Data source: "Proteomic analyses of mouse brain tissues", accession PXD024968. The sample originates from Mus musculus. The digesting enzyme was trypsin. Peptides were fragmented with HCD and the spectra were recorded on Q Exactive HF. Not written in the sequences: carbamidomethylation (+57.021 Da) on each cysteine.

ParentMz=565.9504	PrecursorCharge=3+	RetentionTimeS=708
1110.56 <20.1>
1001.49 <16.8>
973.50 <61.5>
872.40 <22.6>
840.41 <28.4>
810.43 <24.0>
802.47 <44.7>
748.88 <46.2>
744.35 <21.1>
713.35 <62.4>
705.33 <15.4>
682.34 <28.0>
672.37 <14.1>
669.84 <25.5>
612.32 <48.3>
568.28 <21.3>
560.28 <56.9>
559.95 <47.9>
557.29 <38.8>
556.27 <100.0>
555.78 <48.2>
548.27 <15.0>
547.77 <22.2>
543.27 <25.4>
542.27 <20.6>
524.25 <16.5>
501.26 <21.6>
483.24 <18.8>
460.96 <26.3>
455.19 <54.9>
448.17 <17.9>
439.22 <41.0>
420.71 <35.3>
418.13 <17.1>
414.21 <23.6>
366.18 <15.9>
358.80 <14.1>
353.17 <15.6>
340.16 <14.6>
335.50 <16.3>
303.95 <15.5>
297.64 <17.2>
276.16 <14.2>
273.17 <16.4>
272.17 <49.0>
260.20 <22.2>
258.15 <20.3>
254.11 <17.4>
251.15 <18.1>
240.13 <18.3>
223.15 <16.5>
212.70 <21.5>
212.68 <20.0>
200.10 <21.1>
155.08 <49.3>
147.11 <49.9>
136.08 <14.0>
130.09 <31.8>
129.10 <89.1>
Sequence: QAASDIHYKKDYEK
Certainty: 0.99
Lower-ranked matches: none
Chemical formula: C75H114N20O25 | Calculated mass: 1694.8264 Da | Precursor mass error: +1.8 ppm | Explained intensity: 55% | Bonds covered: 11 of 13 | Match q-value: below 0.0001 | Organism: Mus musculus | Precursor neutral mass: 1694.829 Da | Residues the ladder does not order: Q1-A2, K10-D11
Fragment assignments: 129.10 [y1-H2O], 130.09 [y1-NH3], 136.08 [immonium Y], 147.11 [y1], 200.10 [b2], 223.15 [IH-CO internal], 251.15 [IH internal], 254.11 [b3-NH3], 258.15 [y2-H2O], 276.16 [y2], 340.16 [b4-H2O], 353.17 [b7-H2O++], 366.18 [DIH internal], 414.21 [IHY internal], 439.22 [y3], 455.19 [b5-H2O], 555.78 [y8++], 559.95 [p-H2O+++], 560.28 [p-NH3+++], 568.28 [b6-H2O], 612.32 [y9++], 669.84 [y10++], 682.34 [y5], 705.33 [b7-H2O], 713.35 [y11++], 748.88 [y12++], 810.43 [y6], 973.50 [y7], 1110.56 [y8]